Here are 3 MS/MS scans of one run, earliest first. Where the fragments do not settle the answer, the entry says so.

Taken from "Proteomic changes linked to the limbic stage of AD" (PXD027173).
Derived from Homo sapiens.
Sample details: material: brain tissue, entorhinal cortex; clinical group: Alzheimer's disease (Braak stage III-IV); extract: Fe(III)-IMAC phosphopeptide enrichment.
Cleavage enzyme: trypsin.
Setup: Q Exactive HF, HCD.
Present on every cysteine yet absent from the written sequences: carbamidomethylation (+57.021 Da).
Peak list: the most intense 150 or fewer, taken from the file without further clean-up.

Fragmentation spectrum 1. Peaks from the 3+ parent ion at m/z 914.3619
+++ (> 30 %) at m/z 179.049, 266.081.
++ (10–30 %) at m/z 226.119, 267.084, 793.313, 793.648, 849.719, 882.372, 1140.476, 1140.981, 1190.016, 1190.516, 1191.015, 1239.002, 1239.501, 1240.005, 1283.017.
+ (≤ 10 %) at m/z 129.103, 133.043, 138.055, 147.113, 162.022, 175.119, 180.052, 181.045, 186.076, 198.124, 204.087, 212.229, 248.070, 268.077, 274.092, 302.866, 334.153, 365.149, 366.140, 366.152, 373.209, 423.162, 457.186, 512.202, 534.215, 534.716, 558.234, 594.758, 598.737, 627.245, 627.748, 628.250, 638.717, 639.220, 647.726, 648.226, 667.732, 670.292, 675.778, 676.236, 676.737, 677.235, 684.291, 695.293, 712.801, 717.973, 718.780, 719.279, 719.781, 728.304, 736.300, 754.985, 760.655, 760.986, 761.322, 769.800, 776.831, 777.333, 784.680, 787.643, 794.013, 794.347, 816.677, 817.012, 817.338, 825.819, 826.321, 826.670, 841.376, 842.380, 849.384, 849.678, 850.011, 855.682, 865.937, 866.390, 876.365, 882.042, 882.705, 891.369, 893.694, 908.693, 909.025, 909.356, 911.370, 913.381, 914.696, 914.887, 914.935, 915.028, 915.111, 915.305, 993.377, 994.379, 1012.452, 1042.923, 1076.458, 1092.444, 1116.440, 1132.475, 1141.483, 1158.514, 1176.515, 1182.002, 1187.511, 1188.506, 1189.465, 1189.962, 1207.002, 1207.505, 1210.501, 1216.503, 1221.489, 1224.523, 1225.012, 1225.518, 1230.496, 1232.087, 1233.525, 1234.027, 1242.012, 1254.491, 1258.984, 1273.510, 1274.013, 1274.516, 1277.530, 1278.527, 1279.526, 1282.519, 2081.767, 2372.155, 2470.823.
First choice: PQACTHSES(ph)SEGLGQVNHTM(ox)EVSC - 55%; alternatively PQACTHSESS(ph)EGLGQVNHTM(ox)EVSC - 40%
The fragments leave the site open.
Fragment assignments (first sequence): 133.043 [immonium C(cam)]; 179.049 [y_1]; 180.052 [y_1 iso1]; 198.124 [a_2]; 226.119 [b_2]; 248.070 [y_2-H2O]; 266.081 [y_2]; 267.084 [y_2 iso1]; 365.149 [y_3]; 366.152 [y_3 iso1]; 457.186 [b_4]; 534.215 [b_10-H3PO4^2+]; 534.716 [b_10-H3PO4^2+ iso1]; 558.234 [b_5]; 598.737 [b_11-H3PO4^2+]; 627.245 [b_12-H3PO4^2+]; 638.717 [b_11-H2O^2+]; 639.220 [b_11-H2O^2+ iso1]; 647.726 [b_11^2+]; 648.226 [b_11^2+ iso1]; 676.236 [b_12^2+]; 676.737 [b_12^2+ iso1]; 677.235 [b_12^2+ iso2]; 695.293 [b_6]; 908.693 [parent-NH3^3+]; 909.025 [parent-NH3^3+ iso1]; 909.356 [parent-NH3^3+ iso2]; 911.370 [b_8]; 993.377 [y_8]; 994.379 [y_8 iso1]; 1092.444 [y_9]; 1273.510 [b_23-NH3^2+]; 1274.013 [b_23-NH3^2+ iso1]; 1274.516 [b_23-NH3^2+ iso2]; 1277.530 [y_11]; 1278.527 [y_11 iso1]; 1279.526 [y_11 iso2]

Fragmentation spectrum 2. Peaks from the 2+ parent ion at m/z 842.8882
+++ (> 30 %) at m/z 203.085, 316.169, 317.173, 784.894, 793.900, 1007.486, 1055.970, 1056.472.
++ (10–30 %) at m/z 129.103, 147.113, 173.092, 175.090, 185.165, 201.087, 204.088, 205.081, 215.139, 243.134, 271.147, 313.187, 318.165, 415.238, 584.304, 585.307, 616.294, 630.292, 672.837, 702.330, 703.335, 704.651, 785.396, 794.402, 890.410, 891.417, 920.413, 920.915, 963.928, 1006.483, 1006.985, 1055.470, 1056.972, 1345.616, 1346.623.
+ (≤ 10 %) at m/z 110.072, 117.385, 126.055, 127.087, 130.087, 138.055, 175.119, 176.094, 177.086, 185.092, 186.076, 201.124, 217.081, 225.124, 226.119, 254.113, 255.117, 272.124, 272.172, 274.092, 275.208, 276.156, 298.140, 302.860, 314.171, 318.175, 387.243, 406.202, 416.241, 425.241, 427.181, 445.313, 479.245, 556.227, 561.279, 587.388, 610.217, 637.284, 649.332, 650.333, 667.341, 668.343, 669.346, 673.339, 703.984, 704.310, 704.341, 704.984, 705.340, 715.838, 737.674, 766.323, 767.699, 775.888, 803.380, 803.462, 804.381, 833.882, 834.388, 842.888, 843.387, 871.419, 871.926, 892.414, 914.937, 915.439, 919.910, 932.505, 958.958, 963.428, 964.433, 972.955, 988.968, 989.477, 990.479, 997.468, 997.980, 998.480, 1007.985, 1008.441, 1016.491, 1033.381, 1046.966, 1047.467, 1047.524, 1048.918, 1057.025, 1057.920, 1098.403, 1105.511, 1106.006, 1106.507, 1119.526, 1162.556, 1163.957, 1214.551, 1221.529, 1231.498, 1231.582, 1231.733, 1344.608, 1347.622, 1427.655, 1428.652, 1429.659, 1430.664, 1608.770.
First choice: ELLS(ph)N(deam)DESEAAGLKK - 75%
Fragment assignments: 129.103 [y_1-H2O]; 130.087 [y_1-NH3]; 147.113 [y_1]; 215.139 [a_2]; 225.124 [b_2-H2O]; 243.134 [b_2]; 275.208 [y_2]; 425.241 [b_4-H3PO4]; 445.313 [y_4]; 587.388 [y_6]; 616.294 [y_12-H3PO4^2+]; 672.837 [y_13-H3PO4^2+]; 673.339 [y_13-H3PO4^2+ iso1]; 793.900 [parent-H3PO4^2+]; 794.402 [parent-H3PO4^2+ iso1]; 803.462 [y_8]; 833.882 [parent-H2O^2+]; 834.388 [parent-H2O^2+ iso1]; 842.888 [parent^2+]; 843.387 [parent^2+ iso1]; 932.505 [y_9]; 1047.524 [y_10]; 1162.556 [y_11]; 1231.582 [y_12-H3PO4]

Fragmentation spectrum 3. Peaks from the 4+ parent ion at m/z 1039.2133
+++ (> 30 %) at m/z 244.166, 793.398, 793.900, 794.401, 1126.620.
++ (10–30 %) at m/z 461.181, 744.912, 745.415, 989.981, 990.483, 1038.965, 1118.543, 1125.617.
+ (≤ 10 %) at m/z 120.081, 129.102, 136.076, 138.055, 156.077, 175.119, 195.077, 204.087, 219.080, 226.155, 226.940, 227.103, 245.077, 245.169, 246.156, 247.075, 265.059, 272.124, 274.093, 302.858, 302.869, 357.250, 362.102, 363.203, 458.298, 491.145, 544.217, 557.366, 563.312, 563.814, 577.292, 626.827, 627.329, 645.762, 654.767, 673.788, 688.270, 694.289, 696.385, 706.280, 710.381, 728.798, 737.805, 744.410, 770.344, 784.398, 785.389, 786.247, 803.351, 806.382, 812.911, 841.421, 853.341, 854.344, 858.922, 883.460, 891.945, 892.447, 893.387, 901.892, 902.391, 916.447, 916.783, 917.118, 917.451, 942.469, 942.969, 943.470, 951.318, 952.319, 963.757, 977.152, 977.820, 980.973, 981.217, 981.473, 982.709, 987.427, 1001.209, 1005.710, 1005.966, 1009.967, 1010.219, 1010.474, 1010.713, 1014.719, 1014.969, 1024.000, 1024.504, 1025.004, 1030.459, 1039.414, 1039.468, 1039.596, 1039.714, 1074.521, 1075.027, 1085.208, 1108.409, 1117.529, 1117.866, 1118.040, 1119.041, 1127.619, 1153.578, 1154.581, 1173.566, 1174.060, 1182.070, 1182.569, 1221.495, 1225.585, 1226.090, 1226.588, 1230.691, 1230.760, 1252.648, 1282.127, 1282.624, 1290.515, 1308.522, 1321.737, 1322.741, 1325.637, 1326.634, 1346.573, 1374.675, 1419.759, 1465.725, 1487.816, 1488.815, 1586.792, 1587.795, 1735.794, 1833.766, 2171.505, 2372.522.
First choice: EPS(ph)GN(deam)HT(ph)PPQLSPSLSQSTYTTGGSLDVPHIIM(ox)QGDAR via the M+1 peak - 90%
Fragment assignments: 136.076 [immonium Y]; 175.119 [y_1]; 227.103 [b_2]; 246.156 [y_2]; 491.145 [b_8^2+]; 577.292 [y_10^2+]; 626.827 [y_11^2+]; 627.329 [y_11^2+ iso1]; 654.767 [b_12-H3PO4^2+]; 784.398 [y_14^2+]; 786.247 [b_7-H3PO4]; 803.351 [b_15-H3PO4^2+]; 806.382 [y_7]; 812.911 [y_15^2+]; 841.421 [y_16^2+]; 891.945 [y_17^2+]; 892.447 [y_17^2+ iso1]; 916.447 [y_26^3+]; 916.783 [y_26^3+ iso1]; 917.118 [y_26^3+ iso2]; 917.451 [y_26^3+ iso3]; 942.469 [y_18^2+]; 942.969 [y_18^2+ iso1]; 943.470 [y_18^2+ iso2]; 1024.000 [y_19^2+]; 1024.504 [y_19^2+ iso1]; 1025.004 [y_19^2+ iso2]; 1038.965 [parent^4+]; 1074.521 [y_20^2+]; 1075.027 [y_20^2+ iso1]; 1108.409 [b_10-H3PO4]; 1118.040 [y_21^2+]; 1118.543 [y_21^2+ iso1]; 1119.041 [y_21^2+ iso2]; 1153.578 [y_10]; 1154.581 [y_10 iso1]; 1173.566 [y_22-NH3^2+]; 1174.060 [y_22-NH3^2+ iso1]; 1182.070 [y_22^2+]; 1182.569 [y_22^2+ iso1]; 1221.495 [b_11-H3PO4]; 1225.585 [y_23^2+]; 1226.090 [y_23^2+ iso1]; 1226.588 [y_23^2+ iso2]; 1252.648 [y_11]; 1282.127 [y_24^2+]; 1282.624 [y_24^2+ iso1]; 1308.522 [b_12-H3PO4]; 1325.637 [y_25^2+]; 1465.725 [y_28-NH3^2+]; 1586.792 [y_30^2+]